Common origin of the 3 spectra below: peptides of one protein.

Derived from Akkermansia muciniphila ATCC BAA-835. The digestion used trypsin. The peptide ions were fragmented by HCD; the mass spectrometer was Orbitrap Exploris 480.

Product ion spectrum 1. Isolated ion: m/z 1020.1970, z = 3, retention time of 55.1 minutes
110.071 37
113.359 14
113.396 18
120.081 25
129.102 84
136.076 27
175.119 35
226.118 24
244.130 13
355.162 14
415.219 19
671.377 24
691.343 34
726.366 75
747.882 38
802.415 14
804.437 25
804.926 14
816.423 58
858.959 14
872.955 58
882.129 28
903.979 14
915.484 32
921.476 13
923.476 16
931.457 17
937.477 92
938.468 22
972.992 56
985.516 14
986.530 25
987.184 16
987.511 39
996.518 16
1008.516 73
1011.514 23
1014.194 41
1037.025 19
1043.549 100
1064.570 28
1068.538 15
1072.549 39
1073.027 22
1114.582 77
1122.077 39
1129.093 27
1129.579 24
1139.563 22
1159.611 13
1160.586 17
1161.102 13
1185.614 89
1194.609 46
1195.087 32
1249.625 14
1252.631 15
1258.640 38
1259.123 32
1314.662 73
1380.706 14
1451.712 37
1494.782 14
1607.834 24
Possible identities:
1. VSLDKQMEHAIELLHEAAGAVGQELVDR: 99%
Peak annotations: 110.071 imm H; 175.119 y1; 244.130 int(DK); 415.219 b4; 671.377 b6; 691.343 b12(2+); 726.366 y14(2+); 747.882 b13(2+); 802.415 b7; 804.437 b14(2+); 816.423 y7; 872.955 b15(2+); 903.979 y17(2+); 915.484 y8; 931.457 b8; 937.477 b16(2+); 972.992 b17(2+); 986.530 y9; 987.511 y19-NH3(2+); 1008.516 b18(2+); 1014.194 prec-H2O(3+); 1037.025 b19(2+); 1043.549 y10; 1064.570 y20(2+); 1072.549 b20(2+); 1114.582 y11; 1122.077 b21(2+); 1129.093 y21(2+); 1139.563 b10; 1185.614 y12; 1194.609 y22(2+); 1249.625 y23-H2O(2+); 1252.631 b11; 1258.640 y23(2+); 1314.662 y13; 1451.712 y14; 1494.782 b13; 1607.834 b14

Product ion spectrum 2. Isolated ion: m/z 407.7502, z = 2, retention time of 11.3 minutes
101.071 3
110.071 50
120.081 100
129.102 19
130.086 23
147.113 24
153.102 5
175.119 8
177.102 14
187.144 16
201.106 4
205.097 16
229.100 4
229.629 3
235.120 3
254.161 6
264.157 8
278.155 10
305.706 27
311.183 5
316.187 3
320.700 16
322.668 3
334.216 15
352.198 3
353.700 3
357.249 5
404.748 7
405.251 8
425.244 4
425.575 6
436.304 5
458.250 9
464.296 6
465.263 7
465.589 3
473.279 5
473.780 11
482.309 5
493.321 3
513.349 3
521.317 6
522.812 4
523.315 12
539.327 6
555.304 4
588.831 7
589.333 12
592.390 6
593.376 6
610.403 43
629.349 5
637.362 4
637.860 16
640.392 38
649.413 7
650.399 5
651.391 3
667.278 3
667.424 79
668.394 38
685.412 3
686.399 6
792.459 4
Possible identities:
1. FGPRPIK: 99%
Peak annotations: 120.081 imm F; 129.102 y1-H2O; 130.086 y1-NH3; 147.113 y1; 177.102 a2; 205.097 b2; 229.629 b4(2+); 254.161 int(PR); 278.155 b5(2+); 305.706 y5(2+); 311.183 int(GPR); 334.216 y6(2+); 357.249 y3; 458.250 b4; 464.296 int(PRPI); 513.349 y4; 555.304 b5; 593.376 y5-NH3; 610.403 y5; 640.392 a6; 650.399 y6-NH3; 667.424 y6; 668.394 b6

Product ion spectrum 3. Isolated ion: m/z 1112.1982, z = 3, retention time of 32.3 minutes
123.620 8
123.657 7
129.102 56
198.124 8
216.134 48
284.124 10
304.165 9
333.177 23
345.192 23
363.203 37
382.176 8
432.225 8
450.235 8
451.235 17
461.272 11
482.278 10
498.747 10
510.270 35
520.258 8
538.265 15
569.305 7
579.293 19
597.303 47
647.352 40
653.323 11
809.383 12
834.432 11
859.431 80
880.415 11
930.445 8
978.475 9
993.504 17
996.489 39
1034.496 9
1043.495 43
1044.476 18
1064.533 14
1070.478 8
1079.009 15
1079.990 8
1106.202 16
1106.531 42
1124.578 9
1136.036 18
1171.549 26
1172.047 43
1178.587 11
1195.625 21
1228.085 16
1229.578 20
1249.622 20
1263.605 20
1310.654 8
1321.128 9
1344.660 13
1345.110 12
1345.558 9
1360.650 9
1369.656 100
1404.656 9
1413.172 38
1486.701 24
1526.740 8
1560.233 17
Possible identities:
1. SKFFSPDALANAPEGFECLDAKHPDWKGEK: 99%
Peak annotations: 129.102 y1-H2O; 198.124 b2-H2O; 216.134 b2; 284.124 int(PDA); 333.177 y3; 345.192 b3-H2O; 363.203 b3; 382.176 int(FFS); 461.272 y4; 482.278 a4; 498.747 y8(2+); 510.270 b4; 569.305 a5; 579.293 b5-H2O; 597.303 b5; 647.352 y5; 809.383 b7; 859.431 y7; 880.415 b8; 930.445 y16(2+); 978.475 y8-H2O; 993.504 b9; 996.489 y8; 1034.496 y18-H2O(2+); 1043.495 y18(2+); 1064.533 b10; 1070.478 b20(2+); 1079.009 y19(2+); 1106.202 prec-H2O(3+); 1106.531 prec-NH3(3+); 1124.578 y9; 1136.036 y20(2+); 1171.549 y21(2+); 1172.047 y21(2+)+i; 1178.587 b11; 1195.625 y10; 1228.085 y22(2+); 1229.578 b23-H2O(2+); 1249.622 b12; 1263.605 y23(2+); 1310.654 y11; 1321.128 y24(2+); 1360.650 y25-H2O(2+); 1369.656 y25(2+); 1404.656 y26-NH3(2+); 1413.172 y26(2+); 1486.701 y27(2+); 1526.740 y13; 1560.233 y28(2+)

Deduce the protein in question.
Pyruvate flavodoxin/ferredoxin oxidoreductase domain protein (Amuc_0799, B2UQ98).

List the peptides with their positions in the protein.
FGPRPIK (483-489), SKFFSPDALANAPEGFECLDAKHPDWKGEK (719-748), VSLDKQMEHAIELLHEAAGAVGQELVDR (901-928).

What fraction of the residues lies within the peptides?
Of 1192 residues, they cover 65 (5%).